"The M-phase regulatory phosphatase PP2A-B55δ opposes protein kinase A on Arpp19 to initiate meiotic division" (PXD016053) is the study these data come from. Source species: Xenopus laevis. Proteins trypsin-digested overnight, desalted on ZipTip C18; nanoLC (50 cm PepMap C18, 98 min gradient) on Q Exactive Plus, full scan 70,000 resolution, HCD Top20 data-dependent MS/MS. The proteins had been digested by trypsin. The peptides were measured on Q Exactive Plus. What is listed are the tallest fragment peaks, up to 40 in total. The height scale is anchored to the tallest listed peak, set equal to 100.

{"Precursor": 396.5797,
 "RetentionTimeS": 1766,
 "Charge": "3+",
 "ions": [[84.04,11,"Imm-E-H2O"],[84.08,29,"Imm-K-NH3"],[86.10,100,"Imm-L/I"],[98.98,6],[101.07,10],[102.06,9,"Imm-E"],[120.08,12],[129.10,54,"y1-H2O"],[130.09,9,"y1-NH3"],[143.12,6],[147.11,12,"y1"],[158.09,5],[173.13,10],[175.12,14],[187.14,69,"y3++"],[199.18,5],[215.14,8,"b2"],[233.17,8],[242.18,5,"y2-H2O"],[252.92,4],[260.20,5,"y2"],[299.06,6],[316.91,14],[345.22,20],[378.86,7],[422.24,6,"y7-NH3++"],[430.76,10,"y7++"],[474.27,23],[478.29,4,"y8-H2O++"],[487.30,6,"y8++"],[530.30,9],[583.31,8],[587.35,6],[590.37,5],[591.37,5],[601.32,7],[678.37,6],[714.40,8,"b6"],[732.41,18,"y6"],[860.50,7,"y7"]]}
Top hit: TILKEETLLK, high
Modified residues: none
Formula: C54H98N12O17
Calculated mass: 1186.7173 Da
Cleavages seen: 7 of 9
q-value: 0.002
Protein match: ADP-sugar pyrophosphatase (nudt5.L, Q6IND3)
Observed mass: 1186.717 Da